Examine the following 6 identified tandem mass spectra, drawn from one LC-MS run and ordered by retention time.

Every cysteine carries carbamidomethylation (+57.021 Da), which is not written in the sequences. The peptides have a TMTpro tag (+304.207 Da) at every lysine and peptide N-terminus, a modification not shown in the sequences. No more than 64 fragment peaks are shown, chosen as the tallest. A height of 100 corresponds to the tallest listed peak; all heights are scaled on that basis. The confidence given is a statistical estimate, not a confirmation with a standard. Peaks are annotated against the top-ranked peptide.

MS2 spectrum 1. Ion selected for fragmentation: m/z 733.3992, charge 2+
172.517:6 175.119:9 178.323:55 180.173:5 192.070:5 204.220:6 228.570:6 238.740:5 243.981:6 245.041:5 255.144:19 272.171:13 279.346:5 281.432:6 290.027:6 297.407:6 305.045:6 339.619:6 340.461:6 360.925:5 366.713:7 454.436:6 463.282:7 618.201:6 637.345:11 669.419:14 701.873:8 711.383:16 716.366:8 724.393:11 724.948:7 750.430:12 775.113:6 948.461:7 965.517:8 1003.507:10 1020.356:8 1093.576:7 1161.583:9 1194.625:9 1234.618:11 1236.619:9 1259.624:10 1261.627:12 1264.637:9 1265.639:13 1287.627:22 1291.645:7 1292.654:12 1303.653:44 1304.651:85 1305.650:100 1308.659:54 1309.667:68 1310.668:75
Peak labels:
255.144 → y2-NH3
272.171 → y2
750.430 → b5
724.393 → precursor-H2O^2
637.345 → b4
1003.507 → y9
1194.625 → b9
175.119 → y1
965.517 → b7
716.366 → y6
1093.576 → b8
463.282 → b2
Best match: GTSSLSQQTPR
Probability correct: 90%
Close rivals: -
Monoisotopic mass: 1464.7857 Da

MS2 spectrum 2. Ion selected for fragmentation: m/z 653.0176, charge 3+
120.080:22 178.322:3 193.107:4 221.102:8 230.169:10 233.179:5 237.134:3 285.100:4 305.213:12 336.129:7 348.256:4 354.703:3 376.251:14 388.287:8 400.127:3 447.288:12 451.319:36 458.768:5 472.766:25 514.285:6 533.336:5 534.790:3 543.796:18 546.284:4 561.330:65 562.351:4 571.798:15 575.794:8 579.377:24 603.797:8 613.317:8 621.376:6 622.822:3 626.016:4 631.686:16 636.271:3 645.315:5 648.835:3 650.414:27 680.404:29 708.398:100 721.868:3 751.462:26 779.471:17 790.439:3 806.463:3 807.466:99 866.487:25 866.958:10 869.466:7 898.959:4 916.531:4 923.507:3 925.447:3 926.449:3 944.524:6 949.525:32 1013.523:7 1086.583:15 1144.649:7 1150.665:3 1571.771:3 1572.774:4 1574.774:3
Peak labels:
708.398 → b4
807.466 → b5
561.330 → b3
451.319 → y1
949.525 → y6-CH4SO
680.404 → a4
650.414 → y3
751.462 → y4
472.766 → b6^2
866.487 → y5
579.377 → y2
120.080 → imm(F)
543.796 → y7-CH4SO^2
779.471 → a5
631.686 → precursor-CH4SO^3
1086.583 → y7-CH4SO
376.251 → b1
305.213 → cleaved tag
447.288 → b2
575.794 → y7^2
603.797 → b8^2
1013.523 → y6
944.524 → b6
645.315 → b9-H2O^2
533.336 → a3
562.351 → y2-NH3
546.284 → b7^2
348.256 → a1
916.531 → a6
285.100 → int HM[Oxidation]
400.127 → int HM[Oxidation]D
790.439 → b5-NH3
237.134 → int VH
Best match: AANFVHM[Oxidation]DTAQK
Probability correct: 99%
Close rivals: -
Monoisotopic mass: 1956.0384 Da

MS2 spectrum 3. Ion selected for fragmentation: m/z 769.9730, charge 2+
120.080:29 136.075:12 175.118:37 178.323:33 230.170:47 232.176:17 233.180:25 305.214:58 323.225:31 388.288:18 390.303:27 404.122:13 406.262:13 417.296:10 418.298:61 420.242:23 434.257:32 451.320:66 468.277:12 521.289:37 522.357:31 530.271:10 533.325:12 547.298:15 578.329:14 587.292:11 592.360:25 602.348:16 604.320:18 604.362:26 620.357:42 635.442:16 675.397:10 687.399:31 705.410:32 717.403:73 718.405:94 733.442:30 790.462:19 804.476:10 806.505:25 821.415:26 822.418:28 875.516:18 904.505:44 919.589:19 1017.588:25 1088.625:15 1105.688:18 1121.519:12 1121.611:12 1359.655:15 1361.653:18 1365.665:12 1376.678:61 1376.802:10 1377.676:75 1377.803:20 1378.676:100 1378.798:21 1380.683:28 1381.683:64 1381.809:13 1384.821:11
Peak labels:
451.320 → y1
305.214 → cleaved tag
904.505 → b6
620.357 → b3
521.289 → b2
434.257 → b1
522.357 → y2
733.442 → b4
592.360 → a3
806.505 → y5
1017.588 → b7
919.589 → y6
790.462 → b5
1105.688 → y8
635.442 → y3
602.348 → b3-H2O
1088.625 → b8
406.262 → a1
Best match: ESVLGNLAK
Probability correct: 99%
Close rivals: -
Monoisotopic mass: 1537.9325 Da

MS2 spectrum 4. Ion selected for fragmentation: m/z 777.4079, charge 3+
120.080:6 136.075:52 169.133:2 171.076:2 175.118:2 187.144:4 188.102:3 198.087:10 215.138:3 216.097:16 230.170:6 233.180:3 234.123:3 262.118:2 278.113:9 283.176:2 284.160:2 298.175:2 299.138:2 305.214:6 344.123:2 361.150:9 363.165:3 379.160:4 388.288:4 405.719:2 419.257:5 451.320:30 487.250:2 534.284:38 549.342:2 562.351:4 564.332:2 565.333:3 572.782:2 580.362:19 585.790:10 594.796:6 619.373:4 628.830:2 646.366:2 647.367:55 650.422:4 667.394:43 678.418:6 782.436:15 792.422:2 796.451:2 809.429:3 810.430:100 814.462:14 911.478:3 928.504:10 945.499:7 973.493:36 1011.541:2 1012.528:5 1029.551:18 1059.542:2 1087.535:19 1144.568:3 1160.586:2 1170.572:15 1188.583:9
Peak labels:
810.430 → b4
647.367 → b3
136.075 → imm(Y)
667.394 → y3
534.284 → b2
973.493 → b5
451.320 → y1
580.362 → y2
1087.535 → b6
1029.551 → y6
216.097 → int NT
782.436 → a4
1170.572 → b7-H2O
814.462 → y4
198.087 → int NT-H2O
928.504 → y5
1188.583 → b7
278.113 → int YN
361.150 → int YNT-H2O
945.499 → a5
305.214 → cleaved tag
120.080 → imm(F)
1012.528 → y6-NH3
419.257 → b1
619.373 → a3
187.144 → int TI-CO
379.160 → int YNT
562.351 → y2-H2O
215.138 → int TI
188.102 → int NT-CO
234.123 → int NF-CO
363.165 → int TNF
911.478 → y5-NH3
792.422 → b4-H2O
262.118 → int NF
796.451 → y4-H2O
1011.541 → y6-H2O
1160.586 → a7
1059.542 → a6
Best match: NDLYYNTITNFSEK
Probability correct: 99%
Close rivals: -
Monoisotopic mass: 2329.2087 Da

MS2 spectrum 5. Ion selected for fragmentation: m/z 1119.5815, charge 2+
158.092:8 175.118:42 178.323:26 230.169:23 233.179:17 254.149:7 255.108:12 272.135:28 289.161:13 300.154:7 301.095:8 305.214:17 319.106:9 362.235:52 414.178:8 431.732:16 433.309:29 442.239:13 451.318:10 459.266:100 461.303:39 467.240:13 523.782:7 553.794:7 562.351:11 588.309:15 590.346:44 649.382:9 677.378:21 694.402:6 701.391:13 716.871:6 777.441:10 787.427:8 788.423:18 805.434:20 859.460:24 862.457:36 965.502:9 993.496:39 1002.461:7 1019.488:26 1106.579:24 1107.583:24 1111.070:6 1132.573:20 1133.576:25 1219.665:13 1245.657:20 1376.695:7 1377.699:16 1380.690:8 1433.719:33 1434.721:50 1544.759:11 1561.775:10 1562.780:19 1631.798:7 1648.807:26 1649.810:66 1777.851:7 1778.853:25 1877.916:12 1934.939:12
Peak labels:
459.266 → y4
362.235 → b1
1434.721 → y13+i
590.346 → b3
175.118 → y1
461.303 → b2
993.496 → b7
862.457 → b6
1433.719 → y13
433.309 → a2
272.135 → y2-NH3
1648.807 → y15
1019.488 → y9
1133.576 → y10+i
1107.583 → b8+i
859.460 → y8
1106.579 → b8
677.378 → b4
1132.573 → y10
1245.657 → y11
805.434 → b5
788.423 → y7
305.214 → cleaved tag
588.309 → y5
1219.665 → b9
289.161 → y2
701.391 → y6
442.239 → y4-NH3
1544.759 → y14-NH3
562.351 → a3
777.441 → a5
1561.775 → y14
965.502 → a7
319.106 → int CAS
649.382 → a4
158.092 → y1-NH3
301.095 → int CAS-H2O
787.427 → b5-H2O
1376.695 → y12
300.154 → int IEG
1777.851 → y16
1002.461 → y9-NH3
1111.070 → precursor-NH3^2
Best match: GVESQGMLLCASIEGINR
Probability correct: 99%
Close rivals: -
Monoisotopic mass: 2237.1469 Da

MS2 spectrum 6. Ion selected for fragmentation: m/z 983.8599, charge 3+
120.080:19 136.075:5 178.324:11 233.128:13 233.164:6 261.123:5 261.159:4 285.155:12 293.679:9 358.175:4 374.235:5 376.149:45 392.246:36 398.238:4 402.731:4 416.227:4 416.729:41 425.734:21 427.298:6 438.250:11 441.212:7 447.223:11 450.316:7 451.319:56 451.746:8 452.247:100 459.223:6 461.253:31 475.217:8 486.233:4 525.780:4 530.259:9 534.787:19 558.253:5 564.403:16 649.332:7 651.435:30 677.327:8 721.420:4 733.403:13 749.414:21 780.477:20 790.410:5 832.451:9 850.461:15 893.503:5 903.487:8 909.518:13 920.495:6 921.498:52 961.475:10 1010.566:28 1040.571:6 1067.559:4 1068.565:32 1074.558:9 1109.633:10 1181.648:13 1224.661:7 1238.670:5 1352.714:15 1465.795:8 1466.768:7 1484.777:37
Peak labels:
451.319 → y1
921.498 → b6
376.149 → int PYD
1484.777 → y10
392.246 → b1
1068.565 → b7
651.435 → y3
1010.566 → y6
749.414 → b4
780.477 → y4
120.080 → imm(F)
564.403 → y2
1352.714 → b10
850.461 → b5
233.128 → int PY-CO
1181.648 → b8
909.518 → y5
285.155 → int LGN
1109.633 → y7
832.451 → b5-H2O
530.259 → int PPYTA
475.217 → int PYDV
903.487 → b6-H2O
1465.795 → b11
677.327 → int PPYTAF
1224.661 → y8
1466.768 → y10-H2O
459.223 → int PPYT
1040.571 → a7
233.164 → int FL-CO
261.123 → int PY
1238.670 → b9
136.075 → imm(Y)
893.503 → a6
358.175 → int PPY
261.159 → int FL
721.420 → a4
398.238 → int LGNL
Best match: SPPYTAFLGNLPYDVTEESIK
Probability correct: 99%
Close rivals: -
Monoisotopic mass: 2948.5668 Da

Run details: This sample is of Homo sapiens origin. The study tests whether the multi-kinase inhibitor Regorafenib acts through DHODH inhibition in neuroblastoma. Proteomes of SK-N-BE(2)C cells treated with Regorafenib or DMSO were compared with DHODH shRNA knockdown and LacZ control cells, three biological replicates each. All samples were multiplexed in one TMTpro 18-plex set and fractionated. Enzymatic digestion was performed using trypsin. The measurements used Orbitrap Fusion Lumos as the mass spectrometer and HCD for fragmentation.